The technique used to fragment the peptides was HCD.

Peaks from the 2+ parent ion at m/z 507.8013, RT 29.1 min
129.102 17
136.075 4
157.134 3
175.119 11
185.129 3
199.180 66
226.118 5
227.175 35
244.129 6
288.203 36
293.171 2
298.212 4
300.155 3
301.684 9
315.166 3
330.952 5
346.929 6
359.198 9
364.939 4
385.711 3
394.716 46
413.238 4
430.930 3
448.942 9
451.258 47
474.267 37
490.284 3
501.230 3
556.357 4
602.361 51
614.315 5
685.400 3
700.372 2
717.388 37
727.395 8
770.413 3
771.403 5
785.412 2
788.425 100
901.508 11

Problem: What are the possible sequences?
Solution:
* LLADKGEIR (0.99)

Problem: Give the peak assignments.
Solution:
ion	m/z
internal LA-CO	157.134
y_1	175.119
internal LA	185.129
a_2	199.180
b_2	227.175
internal DK	244.129
y_2	288.203
y_5-NH3^2	293.171
b_3	298.212
internal LAD	300.155
y_5^2	301.684
internal ADK	315.166
y_6^2	359.198
y_7-H2O^2	385.711
y_7^2	394.716
b_4	413.238
y_8^2	451.258
y_4	474.267
y_5	602.361
y_6	717.388
b_7	727.395
y_7-H2O	770.413
y_7-NH3	771.403
y_7	788.425
y_8	901.508

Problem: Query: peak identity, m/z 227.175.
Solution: m/z 227.175 is labelled b_2, which refers to the first 2 residues (LL), charge 1+.

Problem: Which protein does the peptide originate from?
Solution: Metastasis-associated protein MTA1 (MTA1, Q13330), residues 160 to 168 (shared; other genes: 1).